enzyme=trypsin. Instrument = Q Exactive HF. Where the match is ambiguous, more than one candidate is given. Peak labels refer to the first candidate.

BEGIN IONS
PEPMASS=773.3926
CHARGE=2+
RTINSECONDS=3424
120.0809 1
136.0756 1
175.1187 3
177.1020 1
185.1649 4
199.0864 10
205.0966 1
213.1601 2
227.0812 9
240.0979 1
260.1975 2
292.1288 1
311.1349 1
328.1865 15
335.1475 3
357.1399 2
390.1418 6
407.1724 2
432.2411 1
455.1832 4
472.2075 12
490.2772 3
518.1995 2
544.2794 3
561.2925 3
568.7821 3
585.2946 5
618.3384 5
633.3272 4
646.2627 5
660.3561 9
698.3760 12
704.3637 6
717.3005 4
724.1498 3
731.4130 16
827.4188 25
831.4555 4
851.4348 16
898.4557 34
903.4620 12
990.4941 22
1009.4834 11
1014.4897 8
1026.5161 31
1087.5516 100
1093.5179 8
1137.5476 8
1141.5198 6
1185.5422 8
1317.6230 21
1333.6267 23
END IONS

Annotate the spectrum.
175.12 (y_1), 490.28 (y_4), 618.34 (y_6), 731.41 (y_7), 903.46 (y_9), 990.49 (y_10), 1087.55 (y_11), 544.28 (y_11 2+), 1333.63 (y_13), 213.16 (b_2), 328.19 (b_3), 185.16 (a_2), 357.14 (int(PSGD)), 120.08 (imm F)

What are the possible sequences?
1. VLDMPSGDLGAPAFR (99%)

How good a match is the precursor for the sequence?
The m/z calculates to 773.3901, so the error is +3.2 ppm.

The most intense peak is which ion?
m/z 1087.5516 represents y_11, namely the last 11 residues (PSGDLGAPAFR), charge 1+.

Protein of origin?
serine--tRNA ligase (CHLRE_02g082877v5, A0A2K3E0P9), residues 304 to 318; the same sequence is also encoded elsewhere (other genes: 1).